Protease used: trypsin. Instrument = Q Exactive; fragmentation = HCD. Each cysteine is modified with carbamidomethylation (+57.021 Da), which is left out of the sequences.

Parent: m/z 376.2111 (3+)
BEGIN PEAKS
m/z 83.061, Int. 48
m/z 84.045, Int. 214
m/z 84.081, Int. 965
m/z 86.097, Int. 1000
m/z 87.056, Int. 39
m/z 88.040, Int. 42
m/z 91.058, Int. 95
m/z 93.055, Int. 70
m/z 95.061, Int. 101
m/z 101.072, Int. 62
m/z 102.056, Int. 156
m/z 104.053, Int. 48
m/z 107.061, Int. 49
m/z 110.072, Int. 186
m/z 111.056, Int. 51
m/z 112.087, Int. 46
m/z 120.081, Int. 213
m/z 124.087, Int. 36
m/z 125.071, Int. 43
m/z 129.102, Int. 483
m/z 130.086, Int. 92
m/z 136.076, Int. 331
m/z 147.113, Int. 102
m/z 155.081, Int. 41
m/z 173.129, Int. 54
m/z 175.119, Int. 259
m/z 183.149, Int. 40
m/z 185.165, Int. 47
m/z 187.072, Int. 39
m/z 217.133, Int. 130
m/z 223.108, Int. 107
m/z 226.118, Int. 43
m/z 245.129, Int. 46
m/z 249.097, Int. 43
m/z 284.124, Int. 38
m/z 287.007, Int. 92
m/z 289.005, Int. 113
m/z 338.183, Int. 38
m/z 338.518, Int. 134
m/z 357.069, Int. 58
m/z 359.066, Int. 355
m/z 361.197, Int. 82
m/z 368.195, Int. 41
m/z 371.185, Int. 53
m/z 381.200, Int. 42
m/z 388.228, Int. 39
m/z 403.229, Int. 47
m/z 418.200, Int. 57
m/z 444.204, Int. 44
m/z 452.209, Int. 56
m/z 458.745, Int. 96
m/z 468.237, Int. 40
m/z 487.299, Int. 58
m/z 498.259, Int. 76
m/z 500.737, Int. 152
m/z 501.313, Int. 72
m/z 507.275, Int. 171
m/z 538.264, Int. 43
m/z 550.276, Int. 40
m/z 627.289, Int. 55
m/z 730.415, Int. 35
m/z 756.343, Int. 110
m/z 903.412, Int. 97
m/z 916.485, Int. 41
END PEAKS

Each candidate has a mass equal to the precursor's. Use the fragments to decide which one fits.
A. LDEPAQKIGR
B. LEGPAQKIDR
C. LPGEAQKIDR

Answer: C
b and y ions matched in the spectrum: 2 for A, 5 for B and 7 for C.

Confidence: 98%
Peaks accounted for:
175.119: y1 +R
403.229: y3 +ID
730.415: y6 +AQK
916.485: y8 +GE
458.745: y8++
507.275: y9++ +P
338.518: y9+++
468.237: b5
498.259: y9-H2O++
183.149: a2
284.124: int(PGE)
84.045: Imm-E-H2O
84.081: Imm-K-NH3
86.097: Imm-L/I
88.040: Imm-D
101.072: Imm-Q
102.056: Imm-E
112.087: Imm-R-NH3